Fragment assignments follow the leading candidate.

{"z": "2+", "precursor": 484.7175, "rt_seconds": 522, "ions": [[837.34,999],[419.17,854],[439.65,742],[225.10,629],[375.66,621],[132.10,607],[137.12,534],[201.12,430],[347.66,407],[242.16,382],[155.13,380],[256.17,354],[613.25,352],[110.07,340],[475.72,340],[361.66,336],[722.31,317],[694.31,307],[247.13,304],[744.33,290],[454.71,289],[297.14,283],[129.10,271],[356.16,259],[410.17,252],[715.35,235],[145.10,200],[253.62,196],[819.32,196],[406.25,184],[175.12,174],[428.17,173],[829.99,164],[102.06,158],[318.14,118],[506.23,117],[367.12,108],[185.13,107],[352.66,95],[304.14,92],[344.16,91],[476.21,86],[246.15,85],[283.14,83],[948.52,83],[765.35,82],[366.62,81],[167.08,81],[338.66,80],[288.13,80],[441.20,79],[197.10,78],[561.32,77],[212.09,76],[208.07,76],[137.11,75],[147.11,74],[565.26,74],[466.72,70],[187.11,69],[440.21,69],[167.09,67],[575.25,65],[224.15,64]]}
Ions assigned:
ion	m/z
b7	837.34
b7++	419.17
b2	225.10
y1	132.10
Imm-H	110.07
precursor-H2O++	475.72
b6++	361.66
b6	722.31
a6	694.31
y2	247.13
y6	744.33
b5++	297.14
b7-H2O++	410.17
b4++	253.62
b7-H2O	819.32
Imm-E	102.06
b4	506.23
b6-H2O++	352.66
b5-H2O++	288.13
y7++	441.20
a2	197.10
Proposed sequence: SHR(+10.01)DSEDI
Posterior probability: 99%
Next best: n/a
PTMs: a heavy SILAC label on R3
Formula: C31[13C]6H59N9[15N]4O17
Calculated mass: 967.4235 Da
Precursor mass error: -3.1 ppm
Intensity explained: 46%
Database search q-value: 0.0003
Protein: Proliferation marker protein Ki-67 (MKI67, P46013)
Residues: 3249-3256
Protein's organism: Homo sapiens
Neutral mass: 967.420 Da

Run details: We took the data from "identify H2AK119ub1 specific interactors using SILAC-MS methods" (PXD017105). The sample originates from Homo sapiens. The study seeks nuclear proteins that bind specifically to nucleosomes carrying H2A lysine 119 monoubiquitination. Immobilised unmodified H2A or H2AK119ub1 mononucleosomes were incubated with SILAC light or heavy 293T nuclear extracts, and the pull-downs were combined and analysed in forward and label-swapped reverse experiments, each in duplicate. Conditions of this sample: strain: HEK293T; material: nuclear extract pull-down; extract: mononucleosome pull-down, in-gel digest; bait: H2AK119ub1 mononucleosome and unmodified H2A mononucleosome mixed. The proteins were cleaved with trypsin. The fragmentation method was HCD, and the measurements were made on Q Exactive.